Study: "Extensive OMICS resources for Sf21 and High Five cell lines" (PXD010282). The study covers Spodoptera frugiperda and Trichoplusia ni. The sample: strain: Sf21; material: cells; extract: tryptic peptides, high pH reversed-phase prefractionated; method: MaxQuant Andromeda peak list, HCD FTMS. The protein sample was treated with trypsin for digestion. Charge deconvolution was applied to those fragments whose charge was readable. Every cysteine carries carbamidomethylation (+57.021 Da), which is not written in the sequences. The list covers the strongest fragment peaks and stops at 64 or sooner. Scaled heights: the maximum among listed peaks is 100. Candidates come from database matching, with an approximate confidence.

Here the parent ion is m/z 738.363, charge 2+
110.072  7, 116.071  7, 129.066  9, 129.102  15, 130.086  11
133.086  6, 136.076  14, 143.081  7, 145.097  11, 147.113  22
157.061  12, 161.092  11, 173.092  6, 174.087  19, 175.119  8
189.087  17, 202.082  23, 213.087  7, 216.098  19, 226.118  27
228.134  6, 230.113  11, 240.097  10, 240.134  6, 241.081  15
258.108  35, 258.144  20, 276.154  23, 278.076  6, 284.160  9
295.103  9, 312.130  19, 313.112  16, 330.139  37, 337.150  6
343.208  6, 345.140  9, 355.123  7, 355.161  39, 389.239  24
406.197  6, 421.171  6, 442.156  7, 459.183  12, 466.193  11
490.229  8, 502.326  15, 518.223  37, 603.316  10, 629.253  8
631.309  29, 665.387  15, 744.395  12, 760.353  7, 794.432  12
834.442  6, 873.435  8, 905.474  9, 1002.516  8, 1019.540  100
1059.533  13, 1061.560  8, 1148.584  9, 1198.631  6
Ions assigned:
| m/z | ion |
|---|---|
| 147.11 | y1 |
| 1059.53 | y11 |
| 189.09 | b2 |
| 129.10 | y1-H2O |
| 130.09 | y1-NH3 |
| 258.14 | y3-NH3 |
| 284.16 | b3-H2O |
| 161.09 | a2 |
Call: STIDPEGTSELAAGK (60%)
Neutral mass: 1474.711 Da